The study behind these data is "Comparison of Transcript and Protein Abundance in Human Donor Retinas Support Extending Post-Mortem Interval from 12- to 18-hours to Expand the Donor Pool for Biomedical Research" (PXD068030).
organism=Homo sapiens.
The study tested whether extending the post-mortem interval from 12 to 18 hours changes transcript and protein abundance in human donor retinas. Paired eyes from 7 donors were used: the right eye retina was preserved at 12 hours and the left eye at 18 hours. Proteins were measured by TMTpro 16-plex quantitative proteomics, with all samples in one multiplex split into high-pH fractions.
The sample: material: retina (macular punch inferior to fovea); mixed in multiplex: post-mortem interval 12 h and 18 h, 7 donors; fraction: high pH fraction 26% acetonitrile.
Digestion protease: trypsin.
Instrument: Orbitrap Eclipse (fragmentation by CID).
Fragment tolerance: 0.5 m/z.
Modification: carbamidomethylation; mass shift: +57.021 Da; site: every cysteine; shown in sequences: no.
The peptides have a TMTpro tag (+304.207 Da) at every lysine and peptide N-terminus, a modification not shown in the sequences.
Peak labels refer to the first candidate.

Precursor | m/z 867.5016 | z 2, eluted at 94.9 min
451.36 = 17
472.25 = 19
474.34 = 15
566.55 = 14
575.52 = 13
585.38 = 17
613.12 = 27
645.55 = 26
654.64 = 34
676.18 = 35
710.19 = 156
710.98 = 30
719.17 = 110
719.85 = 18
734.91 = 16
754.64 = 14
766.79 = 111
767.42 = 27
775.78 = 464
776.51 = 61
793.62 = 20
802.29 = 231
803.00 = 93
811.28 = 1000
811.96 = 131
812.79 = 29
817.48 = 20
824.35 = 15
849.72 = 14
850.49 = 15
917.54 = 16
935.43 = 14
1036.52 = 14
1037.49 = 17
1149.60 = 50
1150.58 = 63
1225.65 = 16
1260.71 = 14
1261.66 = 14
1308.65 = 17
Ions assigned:
802.29,b5
Top hit: LSLLADEVDVLSR
Chance of being right: 0.90
Also possible: n/a
Calculated mass: 1732.9896 Da; Error: -0.5 ppm; Share of listed intensity explained: 8%; Bonds covered: 1 of 12; Organism: Homo sapiens; Stretches of unproven order: L1-A5, D6-R13